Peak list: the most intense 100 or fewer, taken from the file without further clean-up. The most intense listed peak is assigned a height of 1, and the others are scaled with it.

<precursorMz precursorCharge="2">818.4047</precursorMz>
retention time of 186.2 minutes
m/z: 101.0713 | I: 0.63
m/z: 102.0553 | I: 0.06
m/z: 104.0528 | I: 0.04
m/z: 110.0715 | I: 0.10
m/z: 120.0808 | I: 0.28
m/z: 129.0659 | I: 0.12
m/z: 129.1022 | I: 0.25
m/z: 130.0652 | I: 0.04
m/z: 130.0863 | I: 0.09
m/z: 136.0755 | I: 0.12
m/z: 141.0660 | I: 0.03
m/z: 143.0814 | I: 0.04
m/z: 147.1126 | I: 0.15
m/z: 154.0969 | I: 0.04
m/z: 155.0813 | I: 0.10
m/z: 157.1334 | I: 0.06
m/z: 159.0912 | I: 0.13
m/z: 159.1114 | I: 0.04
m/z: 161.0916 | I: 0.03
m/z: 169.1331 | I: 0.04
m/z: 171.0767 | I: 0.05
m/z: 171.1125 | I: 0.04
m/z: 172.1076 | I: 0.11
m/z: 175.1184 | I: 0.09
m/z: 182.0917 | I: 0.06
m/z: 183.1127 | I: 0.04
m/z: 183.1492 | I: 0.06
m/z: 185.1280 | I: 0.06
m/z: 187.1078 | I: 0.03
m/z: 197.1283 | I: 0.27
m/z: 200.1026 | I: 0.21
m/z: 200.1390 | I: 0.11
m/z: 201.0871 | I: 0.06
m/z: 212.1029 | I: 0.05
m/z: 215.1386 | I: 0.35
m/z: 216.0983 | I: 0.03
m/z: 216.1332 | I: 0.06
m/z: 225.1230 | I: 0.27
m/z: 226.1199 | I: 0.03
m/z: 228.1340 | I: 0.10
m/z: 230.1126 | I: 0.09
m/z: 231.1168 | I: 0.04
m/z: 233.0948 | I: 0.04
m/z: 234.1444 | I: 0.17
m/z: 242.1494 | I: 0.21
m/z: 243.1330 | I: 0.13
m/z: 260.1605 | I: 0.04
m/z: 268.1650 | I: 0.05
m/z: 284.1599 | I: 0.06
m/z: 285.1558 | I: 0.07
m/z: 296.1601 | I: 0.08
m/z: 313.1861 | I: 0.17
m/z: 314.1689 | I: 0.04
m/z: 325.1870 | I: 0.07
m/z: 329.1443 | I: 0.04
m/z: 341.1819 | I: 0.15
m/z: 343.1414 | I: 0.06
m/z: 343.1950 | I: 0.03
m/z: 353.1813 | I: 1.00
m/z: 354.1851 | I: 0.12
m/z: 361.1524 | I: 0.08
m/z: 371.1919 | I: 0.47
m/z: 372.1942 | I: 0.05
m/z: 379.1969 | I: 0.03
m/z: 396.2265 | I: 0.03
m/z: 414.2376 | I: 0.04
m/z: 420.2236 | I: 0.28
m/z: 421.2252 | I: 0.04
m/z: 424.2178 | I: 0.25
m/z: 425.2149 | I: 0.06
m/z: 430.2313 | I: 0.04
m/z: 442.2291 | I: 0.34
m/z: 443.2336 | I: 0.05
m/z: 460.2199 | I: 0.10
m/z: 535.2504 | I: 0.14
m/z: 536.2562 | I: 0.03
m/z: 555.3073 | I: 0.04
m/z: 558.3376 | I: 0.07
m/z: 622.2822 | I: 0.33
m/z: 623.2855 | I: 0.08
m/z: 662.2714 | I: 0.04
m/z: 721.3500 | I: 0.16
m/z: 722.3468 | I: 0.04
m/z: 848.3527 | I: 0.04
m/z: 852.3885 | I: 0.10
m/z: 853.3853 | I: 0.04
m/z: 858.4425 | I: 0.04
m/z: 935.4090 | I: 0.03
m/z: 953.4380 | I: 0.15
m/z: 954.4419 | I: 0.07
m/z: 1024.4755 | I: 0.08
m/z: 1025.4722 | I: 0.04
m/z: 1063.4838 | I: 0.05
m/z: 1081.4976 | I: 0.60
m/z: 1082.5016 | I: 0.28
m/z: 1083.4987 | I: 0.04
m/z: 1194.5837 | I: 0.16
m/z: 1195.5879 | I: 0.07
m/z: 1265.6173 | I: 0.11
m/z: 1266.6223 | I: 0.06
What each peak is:
| m/z | ion |
|---|---|
| 101.0713 | imm(Q) |
| 102.0553 | a1 |
| 104.0528 | imm(M) |
| 129.0659 | internal GA |
| 129.1022 | y1-H2O |
| 130.0863 | y1-NH3 |
| 147.1126 | y1 |
| 157.1334 | internal AI-CO |
| 159.0912 | imm(W) |
| 159.1114 | internal VS-CO |
| 171.1125 | internal IG |
| 172.1076 | internal QA-CO |
| 185.1280 | internal AI |
| 187.1078 | internal VS |
| 200.1026 | internal QA |
| 212.1029 | internal GAT-H2O |
| 215.1386 | a2 |
| 216.1332 | y2-H2O |
| 225.1230 | b2-H2O |
| 230.1126 | internal GAT |
| 231.1168 | internal MV |
| 233.0948 | internal TM |
| 234.1444 | y2 |
| 242.1494 | internal LQ |
| 243.1330 | b2 |
| 313.1861 | internal LQA |
| 343.1950 | a3 |
| 353.1813 | b3-H2O |
| 354.1851 | b3-H2O 13C |
| 361.1524 | internal GATM |
| 371.1919 | b3 |
| 372.1942 | b3 13C |
| 420.2236 | y3 |
| 421.2252 | y3 13C |
| 424.2178 | b4-H2O |
| 442.2291 | b4 |
| 443.2336 | b4 13C |
| 535.2504 | y4 |
| 536.2562 | y4 13C |
| 555.3073 | b5 |
| 622.2822 | y5 |
| 623.2855 | y5 13C |
| 721.3500 | y6 |
| 722.3468 | y6 13C |
| 852.3885 | y7 |
| 853.3853 | y7 13C |
| 953.4380 | y8 |
| 954.4419 | y8 13C |
| 1024.4755 | y9 |
| 1025.4722 | y9 13C |
| 1063.4838 | y10-H2O |
| 1081.4976 | y10 |
| 1082.5016 | y10 13C |
| 1083.4987 | y10 13C2 |
| 1194.5837 | y11 |
| 1195.5879 | y11 13C |
| 1265.6173 | y12 |
| 1266.6223 | y12 13C |
Potential peptides:
1. ELQAIGATMVSDWSK	0.99
Bond coverage: 13 of 14
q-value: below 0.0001
Neutral mass: 1634.795 Da
Order not fixed by the main ion series: E1-L2

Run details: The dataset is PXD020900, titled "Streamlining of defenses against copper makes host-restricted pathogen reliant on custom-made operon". Species sampled: Bordetella bronchiseptica. Recorded for this sample: material: cells; medium: Stainer-Scholte medium. Proteolytic enzyme: trypsin. The peptides were measured on Q Exactive.